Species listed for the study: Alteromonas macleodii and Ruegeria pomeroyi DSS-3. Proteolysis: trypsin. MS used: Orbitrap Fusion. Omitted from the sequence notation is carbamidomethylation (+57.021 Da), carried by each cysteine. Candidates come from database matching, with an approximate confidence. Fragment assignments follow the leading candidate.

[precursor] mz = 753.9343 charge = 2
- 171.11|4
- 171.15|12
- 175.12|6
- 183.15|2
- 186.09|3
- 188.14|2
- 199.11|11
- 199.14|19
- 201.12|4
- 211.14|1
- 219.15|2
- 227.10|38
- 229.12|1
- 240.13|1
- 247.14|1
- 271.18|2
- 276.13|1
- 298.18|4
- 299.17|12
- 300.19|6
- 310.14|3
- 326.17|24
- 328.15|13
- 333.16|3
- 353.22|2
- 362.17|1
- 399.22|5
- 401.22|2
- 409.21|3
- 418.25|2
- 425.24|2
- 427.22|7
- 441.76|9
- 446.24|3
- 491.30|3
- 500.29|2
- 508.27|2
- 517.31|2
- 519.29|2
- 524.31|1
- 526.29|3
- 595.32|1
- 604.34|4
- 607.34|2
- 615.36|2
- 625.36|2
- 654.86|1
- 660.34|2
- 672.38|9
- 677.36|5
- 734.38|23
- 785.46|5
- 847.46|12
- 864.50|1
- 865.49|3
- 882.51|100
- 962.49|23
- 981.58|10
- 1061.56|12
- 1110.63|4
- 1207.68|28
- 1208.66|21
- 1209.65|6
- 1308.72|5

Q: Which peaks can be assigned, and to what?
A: 175.12 is y1+; 615.36 is y6+; 672.38 is y7+; 785.46 is y8+; 882.51 is y9+; 441.76 is y9++; 981.58 is y10+; 491.30 is y10++; 1110.63 is y11+; 1207.68 is y12+; 604.34 is y12++; 1308.72 is y13+; 654.86 is y13++; 199.14 is b2+; 300.19 is b3+; 526.29 is b5+; 625.36 is b6+; 271.18 is y2-NH3+; 865.49 is y9-NH3+; 508.27 is b5-H2O+; 607.34 is b6-H2O+; 171.15 is a2+; 171.11 is internal-LG; 183.15 is internal-PL-CO; 186.09 is internal-GGA; 199.11 is internal-TP; 201.12 is internal-VT; 211.14 is internal-PL; 227.10 is internal-PE; 229.12 is internal-EV; 298.18 is internal-VTP; 299.17 is internal-LGGA; 310.14 is internal-TPE-H2O; 326.17 is internal-PEV; 328.15 is internal-TPE; 427.22 is internal-VTPE

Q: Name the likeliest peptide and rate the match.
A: VVTPEVPLGGAQAIR - near certain

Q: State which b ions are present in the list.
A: b2, b3, b5 and b6.